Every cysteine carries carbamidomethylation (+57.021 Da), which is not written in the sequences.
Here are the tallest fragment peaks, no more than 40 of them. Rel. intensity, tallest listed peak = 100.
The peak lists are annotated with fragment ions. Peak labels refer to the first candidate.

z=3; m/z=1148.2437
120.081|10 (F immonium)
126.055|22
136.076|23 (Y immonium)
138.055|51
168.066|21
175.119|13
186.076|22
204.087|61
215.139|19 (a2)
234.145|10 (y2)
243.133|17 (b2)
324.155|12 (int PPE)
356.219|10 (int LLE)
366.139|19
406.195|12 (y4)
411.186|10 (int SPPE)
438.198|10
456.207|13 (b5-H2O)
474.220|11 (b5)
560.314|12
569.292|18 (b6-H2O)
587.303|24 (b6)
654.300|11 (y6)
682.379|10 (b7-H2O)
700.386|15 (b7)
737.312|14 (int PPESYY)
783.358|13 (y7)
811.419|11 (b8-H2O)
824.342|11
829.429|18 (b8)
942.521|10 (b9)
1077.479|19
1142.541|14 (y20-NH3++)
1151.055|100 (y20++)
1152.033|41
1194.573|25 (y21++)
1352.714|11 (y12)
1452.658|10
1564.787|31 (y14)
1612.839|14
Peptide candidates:
- EISSGLLEIISPPESYYPDLTNLKETFGDSK, 90%
Monoisotopic mass: 3441.7079 Da | Mass error: +0.4 ppm | Intensity explained: 59% | Bonds covered: 14 of 30 | Measured neutral mass: 3441.709 Da | Order not fixed by the main ion series: E1-I2, S3-G5, P12-Y17, P18-D19, L20-K24, T26-F27, G28-D29, S30-K31

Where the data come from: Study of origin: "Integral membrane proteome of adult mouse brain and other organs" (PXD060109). The specimen is from Mus musculus. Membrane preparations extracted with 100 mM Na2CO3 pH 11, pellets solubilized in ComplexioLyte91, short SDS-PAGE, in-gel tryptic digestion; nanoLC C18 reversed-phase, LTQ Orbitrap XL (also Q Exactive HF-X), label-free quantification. Protease for the digest: trypsin.